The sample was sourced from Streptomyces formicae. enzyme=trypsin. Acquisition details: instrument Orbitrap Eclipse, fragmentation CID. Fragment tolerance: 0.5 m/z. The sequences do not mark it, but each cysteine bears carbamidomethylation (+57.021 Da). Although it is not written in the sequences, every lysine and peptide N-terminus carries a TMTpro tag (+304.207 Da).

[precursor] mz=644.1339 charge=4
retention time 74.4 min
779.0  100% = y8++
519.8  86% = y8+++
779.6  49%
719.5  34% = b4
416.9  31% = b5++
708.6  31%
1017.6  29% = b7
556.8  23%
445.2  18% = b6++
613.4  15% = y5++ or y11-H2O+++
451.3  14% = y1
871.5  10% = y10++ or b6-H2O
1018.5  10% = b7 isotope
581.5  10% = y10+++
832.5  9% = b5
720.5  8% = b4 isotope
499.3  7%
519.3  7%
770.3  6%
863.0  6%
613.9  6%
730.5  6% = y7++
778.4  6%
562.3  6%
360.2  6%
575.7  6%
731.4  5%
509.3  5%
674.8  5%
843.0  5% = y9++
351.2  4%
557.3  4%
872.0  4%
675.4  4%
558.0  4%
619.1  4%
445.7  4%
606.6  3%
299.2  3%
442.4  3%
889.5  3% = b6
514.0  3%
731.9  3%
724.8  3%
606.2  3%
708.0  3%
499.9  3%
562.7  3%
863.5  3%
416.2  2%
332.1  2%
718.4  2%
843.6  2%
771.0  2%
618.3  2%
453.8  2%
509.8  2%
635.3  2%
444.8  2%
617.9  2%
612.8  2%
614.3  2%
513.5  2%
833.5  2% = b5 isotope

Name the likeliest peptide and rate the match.
EATLLGQPYALDNKK (99%)

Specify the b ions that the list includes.
b4, b5, b6 and b7.

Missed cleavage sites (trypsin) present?
1 found, after K14.

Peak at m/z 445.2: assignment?
Ion: b6++. m/z: 445.2. Corresponds to the first 6 residues (EATLLG), charge 2+.